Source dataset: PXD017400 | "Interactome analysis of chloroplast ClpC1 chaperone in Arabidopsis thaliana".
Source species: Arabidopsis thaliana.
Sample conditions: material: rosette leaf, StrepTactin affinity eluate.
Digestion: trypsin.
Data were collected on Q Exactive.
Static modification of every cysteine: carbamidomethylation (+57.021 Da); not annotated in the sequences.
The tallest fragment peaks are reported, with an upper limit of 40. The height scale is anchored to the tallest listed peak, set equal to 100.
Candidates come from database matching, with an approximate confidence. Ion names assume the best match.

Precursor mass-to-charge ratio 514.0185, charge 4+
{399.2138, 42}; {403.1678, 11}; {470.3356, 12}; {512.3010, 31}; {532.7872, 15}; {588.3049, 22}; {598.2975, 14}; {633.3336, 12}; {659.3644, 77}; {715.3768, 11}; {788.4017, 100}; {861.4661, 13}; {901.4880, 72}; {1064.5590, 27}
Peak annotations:
* 399.2138 = y3 +SHR
* 512.3010 = y4 +L
* 659.3644 = y5 +F
* 788.4017 = y6 +E
* 901.4880 = y7 +I
* 1064.5590 = y8 +Y
* 532.7872 = y8^2
* 633.3336 = b5
* 588.3049 = y9-17^2
* 715.3768 = b6-17
Leading candidate: QKQFTVEQYIEFLSHR
Certainty: fairly high
Theoretical neutral mass: 2052.0429 Da
Error: +1.0 ppm
Cleavages seen: 7 of 15
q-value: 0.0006
Order not shown by the fragments: Q1-T5, V6-Q8, S14-R16